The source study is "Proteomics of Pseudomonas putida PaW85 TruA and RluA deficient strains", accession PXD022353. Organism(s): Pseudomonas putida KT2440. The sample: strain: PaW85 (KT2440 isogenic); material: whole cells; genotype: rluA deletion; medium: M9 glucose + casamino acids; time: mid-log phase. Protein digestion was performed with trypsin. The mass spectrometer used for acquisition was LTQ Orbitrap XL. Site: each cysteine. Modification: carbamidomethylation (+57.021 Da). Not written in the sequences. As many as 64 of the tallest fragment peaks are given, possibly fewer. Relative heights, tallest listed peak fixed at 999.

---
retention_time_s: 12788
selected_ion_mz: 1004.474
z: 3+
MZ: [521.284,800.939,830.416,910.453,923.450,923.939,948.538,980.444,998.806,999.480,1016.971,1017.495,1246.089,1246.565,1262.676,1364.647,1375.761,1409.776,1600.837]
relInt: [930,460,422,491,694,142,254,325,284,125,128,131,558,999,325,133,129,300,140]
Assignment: TRPMRIEEFAVEEAWWGSEADGFAAR
Certainty: weak
Measured neutral mass: 3010.400 Da
Peak identities: {"y5": 521.284, "b14++": 830.416, "b15++": 923.450, "y10": 980.444, "precursor-NH3+++": 998.806, "b21++": 1246.089}